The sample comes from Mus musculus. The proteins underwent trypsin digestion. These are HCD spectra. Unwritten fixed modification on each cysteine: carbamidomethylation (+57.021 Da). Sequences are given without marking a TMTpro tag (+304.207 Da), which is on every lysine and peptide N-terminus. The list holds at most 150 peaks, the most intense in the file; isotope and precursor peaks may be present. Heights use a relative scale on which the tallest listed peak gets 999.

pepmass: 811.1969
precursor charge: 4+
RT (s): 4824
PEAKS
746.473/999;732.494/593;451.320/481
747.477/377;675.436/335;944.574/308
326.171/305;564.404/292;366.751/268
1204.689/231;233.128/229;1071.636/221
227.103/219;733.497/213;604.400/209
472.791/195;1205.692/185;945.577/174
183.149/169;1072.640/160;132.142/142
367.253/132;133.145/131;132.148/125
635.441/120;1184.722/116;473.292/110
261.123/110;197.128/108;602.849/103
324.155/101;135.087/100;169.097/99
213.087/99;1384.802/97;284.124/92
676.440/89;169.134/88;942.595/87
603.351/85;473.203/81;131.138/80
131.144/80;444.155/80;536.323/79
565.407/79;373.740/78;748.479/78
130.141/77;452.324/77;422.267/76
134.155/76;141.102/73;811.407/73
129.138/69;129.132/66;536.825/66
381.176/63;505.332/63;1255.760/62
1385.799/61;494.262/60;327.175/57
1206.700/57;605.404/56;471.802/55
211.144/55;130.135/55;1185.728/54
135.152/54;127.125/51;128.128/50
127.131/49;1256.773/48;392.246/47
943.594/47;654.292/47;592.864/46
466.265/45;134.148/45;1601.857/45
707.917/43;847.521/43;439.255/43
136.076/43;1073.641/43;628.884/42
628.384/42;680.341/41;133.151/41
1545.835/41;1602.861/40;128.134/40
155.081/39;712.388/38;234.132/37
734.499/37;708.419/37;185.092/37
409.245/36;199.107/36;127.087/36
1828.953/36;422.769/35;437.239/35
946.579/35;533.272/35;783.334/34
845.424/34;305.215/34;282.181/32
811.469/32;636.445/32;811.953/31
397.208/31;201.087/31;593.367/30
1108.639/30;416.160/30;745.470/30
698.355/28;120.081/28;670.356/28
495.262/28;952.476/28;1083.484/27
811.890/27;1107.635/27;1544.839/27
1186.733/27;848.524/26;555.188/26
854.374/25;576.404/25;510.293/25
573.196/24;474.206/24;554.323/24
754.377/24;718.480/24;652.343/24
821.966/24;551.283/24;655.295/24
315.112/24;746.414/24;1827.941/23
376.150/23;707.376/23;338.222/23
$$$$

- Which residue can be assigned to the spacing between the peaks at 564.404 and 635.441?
  Subtraction gives 71.037, which matches the residue mass of alanine (A) (71.037).

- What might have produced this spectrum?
  SLVAAPVEIAECGPEPIPYPDPALK (confident, 99%)

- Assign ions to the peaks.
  [(746.473, "b5"), (732.494, "y4"), (451.320, "y1"), (747.477, "b5 13C"), (675.436, "b4"), (944.574, "y6"), (326.171, "PVE internal"), (564.404, "y2"), (366.751, "y4++"), (1204.689, "y8"), (233.128, "PY-CO internal"), (1071.636, "b8"), (227.103, "PE internal"), (733.497, "y4 13C"), (604.400, "b3"), (472.791, "y6++"), (1205.692, "y8 13C"), (945.577, "y6 13C"), (183.149, "PI-CO internal"), (1072.640, "b8 13C"), (132.142, "reporter"), (367.253, "y4++ 13C"), (133.145, "reporter"), (132.148, "reporter"), (635.441, "y3"), (1184.722, "b9"), (473.292, "y6++ 13C"), (261.123, "PY internal"), (197.128, "PV internal"), (602.849, "y8++"), (324.155, "PEP internal"), (169.097, "AP internal"), (213.087, "PD internal"), (1384.802, "b11"), (284.124, "GPE internal"), (676.440, "b4 13C"), (169.134, "PV-CO internal"), (942.595, "b7"), (603.351, "y8++ 13C"), (473.203, "PYPD internal"), (131.138, "reporter"), (131.144, "reporter"), (444.155, "ECGP internal"), (565.407, "y2 13C"), (748.479, "b5 13C2"), (130.141, "reporter"), (452.324, "y1 13C"), (134.155, "reporter"), (141.102, "AP-CO internal"), (129.138, "reporter"), (129.132, "reporter"), (381.176, "GPEP internal"), (505.332, "b2"), (1255.760, "b10"), (1385.799, "b11 13C"), (494.262, "PDPAL internal"), (327.175, "PVE internal 13C"), (1206.700, "y8 13C2"), (605.404, "b3 13C"), (211.144, "PI internal"), (130.135, "reporter"), (1185.728, "b9 13C"), (135.152, "reporter"), (127.125, "reporter"), (128.128, "reporter"), (127.131, "reporter"), (1256.773, "b10 13C"), (392.246, "b1"), (943.594, "b7 13C"), (134.148, "reporter"), (1601.857, "b13"), (707.917, "y10++"), (847.521, "y5"), (439.255, "PVEI internal"), (136.076, "imm Y"), (1073.641, "b8 13C2"), (133.151, "reporter"), (1545.835, "b12 13C"), (1602.861, "b13 13C"), (128.134, "reporter"), (155.081, "GP internal"), (234.132, "PY-CO internal 13C"), (734.499, "y4 13C2"), (708.419, "y10++ 13C"), (185.092, "PD-CO internal"), (199.107, "PE-CO internal"), (127.087, "GP-CO internal"), (1828.953, "b15 13C"), (437.239, "PEPI internal"), (946.579, "y6 13C2"), (305.215, "tag ion"), (282.181, "PAL internal"), (636.445, "y3 13C"), (397.208, "APVE internal"), (201.087, "AE internal"), (1108.639, "y7 13C"), (495.262, "PDPAL internal 13C"), (1107.635, "y7"), (1544.839, "b12"), (1186.733, "b9 13C2"), (848.524, "y5 13C"), (576.404, "a3"), (510.293, "PVEIA internal"), (474.206, "PYPD internal 13C"), (554.323, "y7++"), (718.480, "a5"), (315.112, "CGP internal"), (1827.941, "b15"), (376.150, "YPD internal")]

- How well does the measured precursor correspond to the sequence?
  That is an error of -0.5 ppm, since the calculated m/z is 811.1973.

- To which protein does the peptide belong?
  Neurobeachin (Nbea, Q9EPN1), residues 1739 to 1763.

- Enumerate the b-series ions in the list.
  b1, b2, b3, b4, b5, b7, b8, b9, b10, b11, b12, b13 and b15.

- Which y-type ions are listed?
  y1, y2, y3, y4, y5, y6, y7, y8 and y10.